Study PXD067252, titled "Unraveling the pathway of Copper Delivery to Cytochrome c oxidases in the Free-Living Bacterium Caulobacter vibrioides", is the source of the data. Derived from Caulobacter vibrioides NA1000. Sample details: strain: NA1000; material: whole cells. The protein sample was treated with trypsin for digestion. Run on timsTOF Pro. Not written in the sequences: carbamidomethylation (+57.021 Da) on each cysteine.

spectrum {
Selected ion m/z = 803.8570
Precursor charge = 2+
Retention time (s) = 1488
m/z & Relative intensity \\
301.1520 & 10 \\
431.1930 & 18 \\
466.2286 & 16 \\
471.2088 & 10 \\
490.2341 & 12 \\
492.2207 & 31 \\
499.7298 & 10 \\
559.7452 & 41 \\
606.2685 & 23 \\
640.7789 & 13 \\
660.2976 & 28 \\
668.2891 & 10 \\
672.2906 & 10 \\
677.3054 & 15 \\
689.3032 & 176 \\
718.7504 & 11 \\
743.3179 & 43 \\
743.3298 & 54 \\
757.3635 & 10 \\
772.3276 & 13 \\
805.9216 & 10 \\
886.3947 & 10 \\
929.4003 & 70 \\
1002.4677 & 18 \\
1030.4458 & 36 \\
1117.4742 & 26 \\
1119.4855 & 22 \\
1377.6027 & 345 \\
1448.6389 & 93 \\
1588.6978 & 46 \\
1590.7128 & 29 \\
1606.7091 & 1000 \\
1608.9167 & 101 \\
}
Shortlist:
* SAAPYSTWHNGMER (0.99)
Elemental formula: C69H99N21O22S; Error: +0.0 ppm; Cleavages seen: 9 of 13; Organism: Caulobacter vibrioides; Residues whose order the peaks leave open: S1-A2, G11-R14
Assignments: 492.2207 [y4]; 606.2685 [y5]; 743.3298 [y6]; 929.4003 [y7]; 1030.4458 [y8]; 1117.4742 [y9]; 640.7789 [y10++]; 1377.6027 [y11]; 689.3032 [y11++]; 1448.6389 [y12]; 490.2341 [b5]; 660.2976 [b7-H2O]; 1606.7091 [p]